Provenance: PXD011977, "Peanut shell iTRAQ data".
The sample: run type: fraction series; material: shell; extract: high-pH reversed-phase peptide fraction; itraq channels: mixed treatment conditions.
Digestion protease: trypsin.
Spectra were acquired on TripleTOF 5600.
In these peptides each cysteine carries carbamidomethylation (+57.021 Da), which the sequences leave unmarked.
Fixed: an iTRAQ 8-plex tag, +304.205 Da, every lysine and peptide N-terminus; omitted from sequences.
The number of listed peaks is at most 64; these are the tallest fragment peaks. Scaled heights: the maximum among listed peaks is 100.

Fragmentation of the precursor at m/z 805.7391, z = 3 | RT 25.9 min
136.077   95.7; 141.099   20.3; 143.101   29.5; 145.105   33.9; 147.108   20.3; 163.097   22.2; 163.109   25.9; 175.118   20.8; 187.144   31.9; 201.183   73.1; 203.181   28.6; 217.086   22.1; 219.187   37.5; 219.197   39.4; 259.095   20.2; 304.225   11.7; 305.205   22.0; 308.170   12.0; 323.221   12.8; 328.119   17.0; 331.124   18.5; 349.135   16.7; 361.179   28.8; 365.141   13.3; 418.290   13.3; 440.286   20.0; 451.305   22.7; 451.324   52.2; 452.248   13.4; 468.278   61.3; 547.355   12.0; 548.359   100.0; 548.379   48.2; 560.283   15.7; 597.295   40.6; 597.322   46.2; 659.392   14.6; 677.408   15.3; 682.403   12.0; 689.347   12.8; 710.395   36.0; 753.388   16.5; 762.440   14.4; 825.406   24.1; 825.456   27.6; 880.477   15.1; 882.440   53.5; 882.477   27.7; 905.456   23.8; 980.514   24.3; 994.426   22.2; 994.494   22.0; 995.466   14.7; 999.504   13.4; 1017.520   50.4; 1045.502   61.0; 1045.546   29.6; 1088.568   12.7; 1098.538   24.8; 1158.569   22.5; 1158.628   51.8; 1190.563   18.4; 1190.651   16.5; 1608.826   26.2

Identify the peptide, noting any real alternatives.
YEIDGYIYNSSEEPK, probability 0.99

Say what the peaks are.
136.077 immonium Y, 365.141 YNS internal, 440.286 a1, 451.324 y1, 468.278 b1, 548.379 y2, 597.322 b2, 659.392 y3-H2O, 677.408 y3, 682.403 a3, 710.395 b3, 882.440 b5, 980.514 y6, 1017.520 a6, 1045.502 b6, 1158.569 b7

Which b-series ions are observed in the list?
b1, b2, b3, b5, b6 and b7.

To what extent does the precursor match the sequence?
We calculate m/z 805.7440, so the error is -6.1 ppm.

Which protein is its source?
Oxysterol-binding protein (Ahy_B03g068376, A0A445A9I3), residues 271 to 285.

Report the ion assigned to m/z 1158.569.
The peak at m/z 1158.569 is assigned to b7, which represents the first 7 residues (YEIDGYI), charge 1+.